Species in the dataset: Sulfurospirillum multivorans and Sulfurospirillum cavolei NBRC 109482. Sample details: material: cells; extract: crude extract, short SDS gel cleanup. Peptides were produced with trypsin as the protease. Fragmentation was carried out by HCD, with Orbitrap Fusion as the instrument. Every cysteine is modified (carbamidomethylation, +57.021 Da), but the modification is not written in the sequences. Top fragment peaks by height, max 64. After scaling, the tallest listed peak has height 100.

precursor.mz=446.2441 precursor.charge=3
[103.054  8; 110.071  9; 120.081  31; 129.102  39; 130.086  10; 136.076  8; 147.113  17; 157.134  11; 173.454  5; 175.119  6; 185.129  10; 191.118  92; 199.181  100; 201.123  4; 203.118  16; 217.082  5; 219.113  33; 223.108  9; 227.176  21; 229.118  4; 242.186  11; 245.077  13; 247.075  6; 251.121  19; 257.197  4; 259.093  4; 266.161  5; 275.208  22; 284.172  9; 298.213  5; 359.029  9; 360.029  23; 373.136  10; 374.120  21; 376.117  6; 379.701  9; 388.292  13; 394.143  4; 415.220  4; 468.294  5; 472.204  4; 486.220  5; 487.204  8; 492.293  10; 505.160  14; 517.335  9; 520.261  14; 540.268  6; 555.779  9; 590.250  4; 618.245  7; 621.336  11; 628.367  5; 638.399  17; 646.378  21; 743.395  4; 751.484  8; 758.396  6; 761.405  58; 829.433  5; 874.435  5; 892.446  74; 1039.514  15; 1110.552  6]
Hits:
#1 LIAFMDEELKK (confidence 99%)
Formula: C61H101N13O18S; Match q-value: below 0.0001; Precursor neutral mass: 1335.710 Da
Fragment matches: 147.113 -> y1+, 275.208 -> y2+, 388.292 -> y3+, 517.335 -> y4+, 646.378 -> y5+, 761.405 -> y6+, 892.446 -> y7+, 1039.514 -> y8+, 520.261 -> y8++, 1110.552 -> y9+, 555.779 -> y9++, 227.176 -> b2+, 298.213 -> b3+, 129.102 -> y1-H2O+, 130.086 -> y1-NH3+, 257.197 -> y2-H2O+, 628.367 -> y5-H2O+, 743.395 -> y6-H2O+, 874.435 -> y7-H2O+, 199.181 -> a2+, 157.134 -> IA-CO internal, 185.129 -> IA internal, 191.118 -> AF-CO internal, 217.082 -> DE-CO internal, 219.113 -> AF internal, 242.186 -> LK internal, 245.077 -> DE internal, 247.075 -> MD internal, 259.093 -> EE internal, 374.120 -> DEE internal, 376.117 -> MDE internal, 394.143 -> FMD internal, 487.204 -> DEEL internal, 505.160 -> MDEE internal, 120.081 -> imm. F